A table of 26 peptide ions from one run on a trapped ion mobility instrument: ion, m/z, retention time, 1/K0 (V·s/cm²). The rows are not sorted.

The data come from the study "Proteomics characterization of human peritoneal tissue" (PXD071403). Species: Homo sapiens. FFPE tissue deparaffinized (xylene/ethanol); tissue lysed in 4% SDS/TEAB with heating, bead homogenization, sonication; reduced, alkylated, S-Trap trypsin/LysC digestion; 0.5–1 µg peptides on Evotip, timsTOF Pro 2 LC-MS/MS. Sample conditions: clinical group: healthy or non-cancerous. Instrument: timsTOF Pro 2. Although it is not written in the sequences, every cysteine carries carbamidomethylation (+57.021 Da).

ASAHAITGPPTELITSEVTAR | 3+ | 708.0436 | 41.0 min | 0.898
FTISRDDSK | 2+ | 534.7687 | 9.8 min | 0.844
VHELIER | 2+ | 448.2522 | 9.4 min | 0.789
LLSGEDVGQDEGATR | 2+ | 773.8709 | 13.5 min | 0.988
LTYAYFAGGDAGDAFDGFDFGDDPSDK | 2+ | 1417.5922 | 36.6 min | 1.268
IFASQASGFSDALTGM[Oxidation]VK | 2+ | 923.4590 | 29.9 min | 1.117
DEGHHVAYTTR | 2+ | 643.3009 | 5.4 min | 0.918
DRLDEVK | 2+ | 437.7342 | 7.1 min | 0.788
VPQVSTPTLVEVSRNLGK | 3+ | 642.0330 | 26.4 min | 0.886
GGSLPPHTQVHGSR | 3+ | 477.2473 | 5.8 min | 0.783
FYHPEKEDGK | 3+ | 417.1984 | 6.2 min | 0.746
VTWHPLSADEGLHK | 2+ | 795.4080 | 42.1 min | 1.051
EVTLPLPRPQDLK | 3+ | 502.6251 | 41.6 min | 0.708
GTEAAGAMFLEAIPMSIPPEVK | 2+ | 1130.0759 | 41.4 min | 1.212
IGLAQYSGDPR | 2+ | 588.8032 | 16.2 min | 0.898
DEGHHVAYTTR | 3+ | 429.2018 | 5.4 min | 0.786
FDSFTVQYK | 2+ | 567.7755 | 21.5 min | 0.862
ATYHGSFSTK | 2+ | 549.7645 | 7.2 min | 0.868
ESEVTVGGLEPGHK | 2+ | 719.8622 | 13.8 min | 1.019
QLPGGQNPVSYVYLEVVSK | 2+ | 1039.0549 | 37.9 min | 1.200
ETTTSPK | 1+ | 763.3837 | 5.5 min | 0.944
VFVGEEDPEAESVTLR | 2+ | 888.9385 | 24.7 min | 1.082
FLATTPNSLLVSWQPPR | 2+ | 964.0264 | 36.1 min | 1.130
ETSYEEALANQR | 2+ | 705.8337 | 15.1 min | 0.959
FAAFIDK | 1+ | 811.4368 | 41.7 min | 1.153
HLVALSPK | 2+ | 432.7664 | 11.9 min | 0.797